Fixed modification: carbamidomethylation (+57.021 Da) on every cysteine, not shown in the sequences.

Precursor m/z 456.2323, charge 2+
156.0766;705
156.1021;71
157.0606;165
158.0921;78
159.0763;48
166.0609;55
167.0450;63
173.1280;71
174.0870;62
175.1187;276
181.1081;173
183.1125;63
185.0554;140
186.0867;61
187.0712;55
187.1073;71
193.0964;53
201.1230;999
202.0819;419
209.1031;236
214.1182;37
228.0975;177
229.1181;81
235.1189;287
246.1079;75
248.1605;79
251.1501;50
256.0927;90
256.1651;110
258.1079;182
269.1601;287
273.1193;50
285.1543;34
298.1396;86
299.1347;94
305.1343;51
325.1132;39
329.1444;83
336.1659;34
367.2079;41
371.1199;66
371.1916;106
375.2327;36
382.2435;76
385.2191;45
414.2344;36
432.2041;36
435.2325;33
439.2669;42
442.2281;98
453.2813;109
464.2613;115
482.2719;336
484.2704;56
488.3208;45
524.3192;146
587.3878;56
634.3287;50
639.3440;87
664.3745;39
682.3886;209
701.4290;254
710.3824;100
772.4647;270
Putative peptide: SNADAALLH
Estimated confidence: 0.99
Modified residues: none
Chemical formula: C38H62N12O14
Calculated mass: 910.4508 Da
Explained intensity: 35%
Bond coverage: 7 of 8
Source protein: Acetyl-coenzyme A synthetase (acs, Q5LSF5)
Protein's organism: Ruegeria pomeroyi
Observed mass: 910.450 Da
Fragment assignments: y1 = 156.08, y2 = 269.16, y3 = 382.24, y4 = 453.28, y5 = 524.32, y6 = 639.34, y7 = 710.38, b2 = 202.08, b3 = 273.12, y2-H2O = 251.15, b2-NH3 = 185.06, b3-NH3 = 256.09, b4-NH3 = 371.12, a2 = 174.09, int AAL = 256.17, int ADA = 258.11, int ADAA = 329.14, int DAAL = 371.19

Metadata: Organisms in this study: Alteromonas macleodii and Ruegeria pomeroyi DSS-3. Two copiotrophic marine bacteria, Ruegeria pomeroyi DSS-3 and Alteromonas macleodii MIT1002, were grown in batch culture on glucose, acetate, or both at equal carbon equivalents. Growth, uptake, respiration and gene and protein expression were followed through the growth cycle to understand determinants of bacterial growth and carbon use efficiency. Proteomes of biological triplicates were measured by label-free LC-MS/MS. Protein extracts, tryptic digest; trap and C18 Reprosil-Gold nanoLC column, 190 min formic acid/acetonitrile gradient; Orbitrap Fusion, orbitrap MS1 at 240000 resolution, data-dependent ion-trap MS/MS, label-free. Conditions of this sample: strain: DSS-3; material: cells; medium: acetate. Proteins were digested with trypsin. The mass spectrometer used for acquisition was Orbitrap Fusion.